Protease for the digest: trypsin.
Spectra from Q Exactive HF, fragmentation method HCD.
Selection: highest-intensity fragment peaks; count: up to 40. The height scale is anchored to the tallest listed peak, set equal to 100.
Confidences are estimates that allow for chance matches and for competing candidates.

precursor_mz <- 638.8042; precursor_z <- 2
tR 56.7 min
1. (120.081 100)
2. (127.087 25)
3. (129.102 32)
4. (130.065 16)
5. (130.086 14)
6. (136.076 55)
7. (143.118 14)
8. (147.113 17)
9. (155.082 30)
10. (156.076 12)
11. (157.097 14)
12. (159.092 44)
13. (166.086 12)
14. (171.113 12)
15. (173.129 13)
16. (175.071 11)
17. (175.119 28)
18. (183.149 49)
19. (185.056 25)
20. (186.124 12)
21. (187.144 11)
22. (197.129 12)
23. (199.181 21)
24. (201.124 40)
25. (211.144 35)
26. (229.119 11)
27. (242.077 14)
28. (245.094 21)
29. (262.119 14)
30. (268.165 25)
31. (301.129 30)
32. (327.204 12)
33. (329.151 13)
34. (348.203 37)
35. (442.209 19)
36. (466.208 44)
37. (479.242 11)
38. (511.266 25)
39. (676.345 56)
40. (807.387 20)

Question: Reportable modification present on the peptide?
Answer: None.

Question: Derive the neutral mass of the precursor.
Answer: Neutral mass = 2 × (m/z − 1.00728) = 1275.594 Da.

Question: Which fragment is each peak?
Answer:
166.086	y1
329.151	y2
466.208	y3
676.345	y5
807.387	y6
185.056	b2-H2O
242.077	b3-H2O
175.071	a2
268.165	internal-GPL
348.203	internal-PLH
479.242	internal-MPLH
511.266	internal-PLHY
120.081	imm. F
136.076	imm. Y

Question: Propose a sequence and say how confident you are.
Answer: DSGPLMPLHYF (confidence 99%)